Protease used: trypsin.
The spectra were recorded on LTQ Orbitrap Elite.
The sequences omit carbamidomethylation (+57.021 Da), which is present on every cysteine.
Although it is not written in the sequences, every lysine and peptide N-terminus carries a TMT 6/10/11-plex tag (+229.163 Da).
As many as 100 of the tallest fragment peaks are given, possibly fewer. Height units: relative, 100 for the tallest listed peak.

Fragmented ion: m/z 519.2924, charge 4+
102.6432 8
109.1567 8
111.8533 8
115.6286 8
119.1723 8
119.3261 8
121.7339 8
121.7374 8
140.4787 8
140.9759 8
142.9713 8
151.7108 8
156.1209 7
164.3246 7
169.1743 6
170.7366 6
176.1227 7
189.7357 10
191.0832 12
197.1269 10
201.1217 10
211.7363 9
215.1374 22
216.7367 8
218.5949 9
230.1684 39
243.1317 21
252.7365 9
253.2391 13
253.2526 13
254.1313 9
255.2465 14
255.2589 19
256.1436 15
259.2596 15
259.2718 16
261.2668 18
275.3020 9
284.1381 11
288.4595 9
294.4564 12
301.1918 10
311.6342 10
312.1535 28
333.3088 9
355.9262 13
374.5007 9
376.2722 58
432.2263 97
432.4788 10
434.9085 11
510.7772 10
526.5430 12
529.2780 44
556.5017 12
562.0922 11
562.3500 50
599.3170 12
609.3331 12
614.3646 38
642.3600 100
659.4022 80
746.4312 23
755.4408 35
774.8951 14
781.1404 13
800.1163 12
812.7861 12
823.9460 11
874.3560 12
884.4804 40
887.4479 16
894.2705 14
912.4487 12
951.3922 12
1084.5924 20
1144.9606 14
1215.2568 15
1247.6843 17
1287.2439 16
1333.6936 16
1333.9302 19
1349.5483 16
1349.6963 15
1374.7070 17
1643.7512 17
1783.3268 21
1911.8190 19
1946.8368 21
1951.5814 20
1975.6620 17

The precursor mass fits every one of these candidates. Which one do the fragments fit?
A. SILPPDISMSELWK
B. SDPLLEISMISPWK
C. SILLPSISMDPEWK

B
Matched b and y ion counts: 2 for A, 10 for B and 2 for C.

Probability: 0.99
What each peak is: 230.1684: tag ion | 376.2722: y1 | 432.2263: b2 | 529.2780: b3 | 562.3500: y2 | 614.3646: a4 | 642.3600: b4 | 659.4022: y3 | 746.4312: y4 | 755.4408: b5 | 884.4804: b6 | 1084.5924: b8